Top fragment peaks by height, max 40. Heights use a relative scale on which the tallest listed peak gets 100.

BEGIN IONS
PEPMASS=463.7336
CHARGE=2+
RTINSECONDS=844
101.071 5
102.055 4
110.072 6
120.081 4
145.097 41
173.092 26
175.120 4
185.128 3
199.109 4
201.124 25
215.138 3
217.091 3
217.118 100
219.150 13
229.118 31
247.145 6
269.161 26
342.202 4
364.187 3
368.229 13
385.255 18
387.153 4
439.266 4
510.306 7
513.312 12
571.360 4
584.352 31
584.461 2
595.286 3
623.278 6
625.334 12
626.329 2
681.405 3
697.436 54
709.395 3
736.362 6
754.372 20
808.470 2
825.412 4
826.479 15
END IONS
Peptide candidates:
  TAEDAAVHL [99%]
Chemical formula: C39H63N11O15
Mass error: +2.3 ppm
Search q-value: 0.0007
Source protein: Glyceraldehyde-3-phosphate dehydrogenase (SAMN02745218_00047, A0A1M4S9V8)
Location: 110-118
Termini: one end was not made by the enzyme
Peaks accounted for:
- imm E, 102.055
- imm H, 110.072
- a2, 145.097
- b2, 173.092
- y2, 269.161
- y3, 368.229
- internal AEDA, 387.153
- y4, 439.266
- y5, 510.306
- y6, 625.334
- y7-18, 736.362
- y7, 754.372
- y8, 825.412

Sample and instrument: Sample details: organism: Desulfofundulus kuznetsovii; strain: TPOSR; material: cells; genotype: wild type; treatment: electron donor: butanol; dose: 5 mM; medium: sulfate basal medium with cobalt and vitamin B12; time: mid-exponential phase; setting: 55 °C. The digestion used trypsin. Acquisition: HCD on Orbitrap Exploris 480.